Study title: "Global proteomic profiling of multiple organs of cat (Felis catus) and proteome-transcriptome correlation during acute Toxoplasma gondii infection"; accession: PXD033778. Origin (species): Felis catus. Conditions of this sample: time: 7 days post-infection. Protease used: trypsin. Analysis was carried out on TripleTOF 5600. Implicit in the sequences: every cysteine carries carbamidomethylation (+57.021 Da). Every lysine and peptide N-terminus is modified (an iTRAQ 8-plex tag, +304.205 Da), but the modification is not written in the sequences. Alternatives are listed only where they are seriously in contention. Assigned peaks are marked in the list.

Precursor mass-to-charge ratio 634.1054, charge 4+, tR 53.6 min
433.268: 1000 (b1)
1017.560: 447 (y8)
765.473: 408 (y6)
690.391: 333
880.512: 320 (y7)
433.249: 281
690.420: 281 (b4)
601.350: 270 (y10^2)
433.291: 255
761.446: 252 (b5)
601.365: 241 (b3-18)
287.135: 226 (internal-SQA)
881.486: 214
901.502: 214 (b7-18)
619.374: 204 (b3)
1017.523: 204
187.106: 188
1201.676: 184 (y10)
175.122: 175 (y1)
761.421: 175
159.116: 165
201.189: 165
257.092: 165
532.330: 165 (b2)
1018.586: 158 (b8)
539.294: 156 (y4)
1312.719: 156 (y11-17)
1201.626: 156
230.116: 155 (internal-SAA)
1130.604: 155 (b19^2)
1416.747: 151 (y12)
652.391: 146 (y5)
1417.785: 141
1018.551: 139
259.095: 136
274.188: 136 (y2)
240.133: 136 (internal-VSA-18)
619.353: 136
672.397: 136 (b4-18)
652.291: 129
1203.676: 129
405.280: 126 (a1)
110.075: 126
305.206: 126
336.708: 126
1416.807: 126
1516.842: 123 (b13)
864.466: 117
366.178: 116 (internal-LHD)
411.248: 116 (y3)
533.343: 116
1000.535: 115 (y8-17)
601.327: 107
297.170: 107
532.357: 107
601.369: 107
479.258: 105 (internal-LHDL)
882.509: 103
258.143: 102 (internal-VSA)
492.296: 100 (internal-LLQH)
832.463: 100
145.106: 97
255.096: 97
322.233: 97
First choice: QVSAAASVVSQALHDLLQHVR
Estimated confidence: 0.99
Modified residues: only the fixed ones | Formula: C103[13C]7H185N34[15N]O33 | Backbone bonds with an ion: 16 of 20 | Protein's organism: Felis catus | Residues whose order the peaks leave open: A6-V8, S10-Q11, A12-L13